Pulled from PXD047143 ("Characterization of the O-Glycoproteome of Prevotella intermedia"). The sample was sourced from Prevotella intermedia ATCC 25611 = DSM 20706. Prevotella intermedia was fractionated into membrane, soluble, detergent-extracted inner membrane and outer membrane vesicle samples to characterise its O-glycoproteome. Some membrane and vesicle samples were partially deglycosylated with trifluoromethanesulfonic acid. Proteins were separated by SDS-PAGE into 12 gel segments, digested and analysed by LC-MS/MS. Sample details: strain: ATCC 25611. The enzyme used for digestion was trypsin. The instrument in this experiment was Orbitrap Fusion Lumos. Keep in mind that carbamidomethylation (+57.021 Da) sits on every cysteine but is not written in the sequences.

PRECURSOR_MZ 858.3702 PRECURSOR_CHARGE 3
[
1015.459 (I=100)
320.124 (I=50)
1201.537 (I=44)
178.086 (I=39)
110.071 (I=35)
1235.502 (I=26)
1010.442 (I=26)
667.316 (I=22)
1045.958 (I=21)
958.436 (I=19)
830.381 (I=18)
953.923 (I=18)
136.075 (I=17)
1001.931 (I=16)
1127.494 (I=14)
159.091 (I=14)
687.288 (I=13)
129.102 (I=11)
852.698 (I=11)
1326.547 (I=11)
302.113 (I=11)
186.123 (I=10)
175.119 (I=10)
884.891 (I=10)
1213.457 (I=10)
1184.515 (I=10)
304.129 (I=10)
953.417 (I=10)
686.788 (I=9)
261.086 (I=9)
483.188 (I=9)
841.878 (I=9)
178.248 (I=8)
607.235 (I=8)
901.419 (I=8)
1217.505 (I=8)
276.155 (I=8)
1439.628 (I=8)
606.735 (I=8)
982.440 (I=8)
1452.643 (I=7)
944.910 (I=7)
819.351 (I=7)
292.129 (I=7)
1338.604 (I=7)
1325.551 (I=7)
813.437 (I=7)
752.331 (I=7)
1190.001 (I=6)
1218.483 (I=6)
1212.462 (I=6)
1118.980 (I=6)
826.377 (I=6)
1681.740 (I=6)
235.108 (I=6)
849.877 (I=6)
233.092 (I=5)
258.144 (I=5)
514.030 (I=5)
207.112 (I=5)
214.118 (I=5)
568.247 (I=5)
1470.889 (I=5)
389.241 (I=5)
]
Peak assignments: 1015.46 y11, 320.12 b2, 1201.54 y12, 178.09 a1, 110.07 imm H, 1235.50 b12, 1010.44 y21 2+, 667.32 y7, 1045.96 y22 2+, 958.44 y10, 830.38 y8, 953.92 y19 2+ iso1, 136.08 imm Y, 1127.49 y23 2+, 159.09 imm W, 687.29 b13 2+ iso1, 852.70 p-NH3 3+, 302.11 b2-H2O, 175.12 y1, 884.89 y18 2+, 1184.52 y24 2+, 953.42 y19 2+, 686.79 b13 2+, 483.19 b3, 901.42 y9, 1217.51 b12-H2O, 1452.64 y14, 292.13 a2, 1338.60 y13, 1218.48 b12-NH3, 1681.74 y17, 235.11 int(YA), 207.11 int(YA-CO)
Peptide matches: {"(+42.01)-YNYAGGHSGTANHWGGAYGGSFGSR": "75%"}
Measured neutral mass: 2572.089 Da